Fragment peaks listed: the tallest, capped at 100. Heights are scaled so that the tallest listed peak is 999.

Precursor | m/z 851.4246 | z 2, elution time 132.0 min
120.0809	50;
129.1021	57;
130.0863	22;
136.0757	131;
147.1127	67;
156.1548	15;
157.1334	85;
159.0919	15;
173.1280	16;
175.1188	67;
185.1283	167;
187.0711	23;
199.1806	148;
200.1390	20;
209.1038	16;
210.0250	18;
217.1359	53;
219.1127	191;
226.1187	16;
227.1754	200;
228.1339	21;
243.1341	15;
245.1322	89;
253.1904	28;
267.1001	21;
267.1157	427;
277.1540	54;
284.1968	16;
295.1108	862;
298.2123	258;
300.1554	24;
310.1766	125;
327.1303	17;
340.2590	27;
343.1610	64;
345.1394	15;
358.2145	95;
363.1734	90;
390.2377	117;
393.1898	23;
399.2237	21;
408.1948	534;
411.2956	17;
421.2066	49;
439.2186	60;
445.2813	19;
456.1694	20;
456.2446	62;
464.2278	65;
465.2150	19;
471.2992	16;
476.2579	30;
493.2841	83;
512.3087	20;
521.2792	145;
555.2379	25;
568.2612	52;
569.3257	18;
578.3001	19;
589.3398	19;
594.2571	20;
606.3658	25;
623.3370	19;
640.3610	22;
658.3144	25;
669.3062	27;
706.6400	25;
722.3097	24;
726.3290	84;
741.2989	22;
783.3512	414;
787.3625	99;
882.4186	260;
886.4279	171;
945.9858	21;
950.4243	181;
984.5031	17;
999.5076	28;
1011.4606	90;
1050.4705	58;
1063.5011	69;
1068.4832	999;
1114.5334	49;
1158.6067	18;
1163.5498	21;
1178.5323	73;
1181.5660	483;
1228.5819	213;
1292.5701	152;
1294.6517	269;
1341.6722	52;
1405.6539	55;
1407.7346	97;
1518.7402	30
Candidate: YMILLGEVGGTEEYK
How sure: 0.50
Other candidates: YMLLLGEVGGTEEYK, probability 0.50
The I/L forms fit the peaks equally well.
Observed mass: 1700.835 Da
Ion assignments for the first candidate: 129.10 -> y1-H2O, 130.09 -> y1-NH3, 136.08 -> immonium Y, 147.11 -> y1, 187.07 -> int GE, 199.18 -> int IL-CO, 217.14 -> int MI-CO, 227.18 -> int IL, 245.13 -> int MI, 267.12 -> a2, 284.20 -> int LLG, 295.11 -> b2, 300.16 -> int LGE, 310.18 -> y2, 340.26 -> int ILL, 343.16 -> int GEVG, 345.14 -> int GGTE, 358.21 -> int MIL, 399.22 -> int LGEV, 408.19 -> b3, 421.21 -> y3-H2O, 439.22 -> y3, 471.30 -> int MILL, 493.28 -> a4, 521.28 -> b4, 568.26 -> y4, 669.31 -> y5, 726.33 -> y6, 783.35 -> y7, 882.42 -> y8, 1011.46 -> y9, 1050.47 -> y10-H2O, 1068.48 -> y10, 1163.55 -> y11-H2O, 1181.57 -> y11, 1294.65 -> y12, 1407.73 -> y13

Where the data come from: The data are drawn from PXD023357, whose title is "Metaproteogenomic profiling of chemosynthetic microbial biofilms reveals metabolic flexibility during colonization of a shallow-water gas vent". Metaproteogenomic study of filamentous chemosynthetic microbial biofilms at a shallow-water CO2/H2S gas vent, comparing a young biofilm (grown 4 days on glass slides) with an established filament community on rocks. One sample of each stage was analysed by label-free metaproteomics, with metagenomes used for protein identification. Conditions of this sample: organism: microbial mat metagenome (Epsilon- and Gammaproteobacteria); material: filamentous microbial biofilm; setting: shallow-water marine gas vent, about 3 m depth; extract: total protein, Laemmli buffer and urea, in-gel trypsin digest; method: label-free nanoLC-MS/MS, C18, Q Exactive HF, data-dependent acquisition. The peptides come from proteins digested with trypsin.